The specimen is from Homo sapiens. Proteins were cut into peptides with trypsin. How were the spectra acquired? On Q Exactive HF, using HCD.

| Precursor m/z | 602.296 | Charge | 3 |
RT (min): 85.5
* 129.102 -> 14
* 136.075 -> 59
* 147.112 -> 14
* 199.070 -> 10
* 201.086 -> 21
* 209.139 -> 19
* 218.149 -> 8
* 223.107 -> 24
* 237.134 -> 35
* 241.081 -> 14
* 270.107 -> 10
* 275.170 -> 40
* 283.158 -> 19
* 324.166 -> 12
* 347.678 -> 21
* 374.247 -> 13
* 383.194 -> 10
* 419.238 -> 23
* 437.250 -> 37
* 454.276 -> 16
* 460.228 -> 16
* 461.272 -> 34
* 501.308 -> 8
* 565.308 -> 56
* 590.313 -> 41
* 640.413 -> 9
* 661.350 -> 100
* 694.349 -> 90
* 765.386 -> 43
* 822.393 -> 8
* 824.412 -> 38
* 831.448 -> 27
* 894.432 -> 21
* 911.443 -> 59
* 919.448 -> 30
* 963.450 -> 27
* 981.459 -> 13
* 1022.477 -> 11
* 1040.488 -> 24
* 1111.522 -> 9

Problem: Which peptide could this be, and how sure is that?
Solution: HVSIQEAESYAESVGAK
Estimated probability: 99%

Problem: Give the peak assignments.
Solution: 129.102: y1-H2O+, 136.075: immonium Y, 147.112: y1+, 201.086: internal-EA, 209.139: a2+, 218.149: y2+, 237.134: b2+, 275.170: y3+, 283.158: b5++, 324.166: b3+, 347.678: b6++, 383.194: b7++, 419.238: b4-H2O+, 437.250: b4+, 461.272: y5+, 565.308: b5+, 590.313: y6+, 661.350: y7+, 694.349: b6+, 765.386: b7+, 824.412: y8+, 894.432: b8+, 911.443: y9+, 963.450: b9-H2O+, 981.459: b9+, 1022.477: y10-H2O+, 1040.488: y10+, 1111.522: y11+

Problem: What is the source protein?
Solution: Ras-related protein Rab-21 (RAB21, Q9UL25), residues 141 to 157.